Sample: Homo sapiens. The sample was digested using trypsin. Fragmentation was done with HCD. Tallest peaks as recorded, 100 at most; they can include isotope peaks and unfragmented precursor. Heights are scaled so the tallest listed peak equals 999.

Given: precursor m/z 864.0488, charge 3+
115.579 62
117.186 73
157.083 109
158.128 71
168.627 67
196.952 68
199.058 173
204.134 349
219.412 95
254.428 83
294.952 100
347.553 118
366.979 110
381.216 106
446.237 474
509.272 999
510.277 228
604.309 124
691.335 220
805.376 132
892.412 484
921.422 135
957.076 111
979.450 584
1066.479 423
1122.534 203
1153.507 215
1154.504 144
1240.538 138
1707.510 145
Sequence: PPSVQPSGGGGGGSGGGGSSSSSNSSAGGGAGK - 90%
Monoisotopic mass: 2589.1287 Da
Precursor mass error: -1.6 ppm
From protein: CCR4-NOT transcription complex subunit 3 (CNOT3, O75175)
Organism: Homo sapiens
Precursor neutral mass: 2589.125 Da
Residues the ladder does not order: P1-V4, P6-S14, S26-A27, G28-A31, G32-K33
Annotated peaks: 204.134 = y2; 381.216 = b4; 446.237 = y6; 509.272 = b5; 510.277 = b5 isotope; 604.309 = y8; 691.335 = y9; 805.376 = y10; 892.412 = y11; 979.450 = y12; 1066.479 = y13; 1122.534 = b14; 1153.507 = y14; 1154.504 = y14 isotope; 1240.538 = y15